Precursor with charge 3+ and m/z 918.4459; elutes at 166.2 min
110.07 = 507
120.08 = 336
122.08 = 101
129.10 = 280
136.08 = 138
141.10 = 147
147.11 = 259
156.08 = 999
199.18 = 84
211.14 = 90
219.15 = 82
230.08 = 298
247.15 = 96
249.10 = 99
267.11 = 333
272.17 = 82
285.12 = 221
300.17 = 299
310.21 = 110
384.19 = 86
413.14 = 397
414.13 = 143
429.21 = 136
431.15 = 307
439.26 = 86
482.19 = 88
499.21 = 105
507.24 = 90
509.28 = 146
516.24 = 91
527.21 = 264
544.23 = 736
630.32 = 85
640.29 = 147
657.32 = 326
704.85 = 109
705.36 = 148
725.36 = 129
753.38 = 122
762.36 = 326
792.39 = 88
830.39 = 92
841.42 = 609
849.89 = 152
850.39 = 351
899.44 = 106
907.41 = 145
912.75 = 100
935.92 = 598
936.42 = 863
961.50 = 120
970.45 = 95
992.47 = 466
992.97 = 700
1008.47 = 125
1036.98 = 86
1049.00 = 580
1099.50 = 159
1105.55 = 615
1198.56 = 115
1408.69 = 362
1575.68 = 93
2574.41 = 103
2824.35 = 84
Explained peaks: imm. H at 110.07 | y1 at 156.08 | b2 at 230.08 | y2-H2O at 267.11 | y2 at 285.12 | y3 at 384.19 | b4-H2O at 413.14 | b4-NH3 at 414.13 | NSNI internal at 429.21 | b4 at 431.15 | b5-NH3 at 527.21 | b5 at 544.23 | b6-NH3 at 640.29 | b6 at 657.32 | y7 at 725.36 | b7-NH3 at 753.38 | y16²⁺ at 849.89 | y17²⁺ at 907.41 | prec-NH3³⁺ at 912.75 | y18²⁺ at 935.92 | y18²⁺ iso1 at 936.42 | y19²⁺ at 992.47 | y19²⁺ iso1 at 992.97 | y20²⁺ at 1049.00 | y21²⁺ at 1105.55 | y11 at 1198.56 | y13-H2O at 1408.69
First choice: DNSNIILLGDSQGDLRMADGVANVEH
Assignment confidence: secure
Modified residues: none | Chemical formula: C113H185N35O43S | Calculated mass: 2752.3086 Da | Matched intensity: 64% | Backbone bonds with an ion: 13 of 25 | From protein: Cytosolic 5'-nucleotidase 3A (NT5C3A, Q9H0P0) | Residues: 268-293 | Protein's organism: Homo sapiens | Neutral mass: 2752.316 Da

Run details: The material is from Homo sapiens. Conditions of this sample: method: Q Exactive, LC-MS/MS. Fragmented by HCD.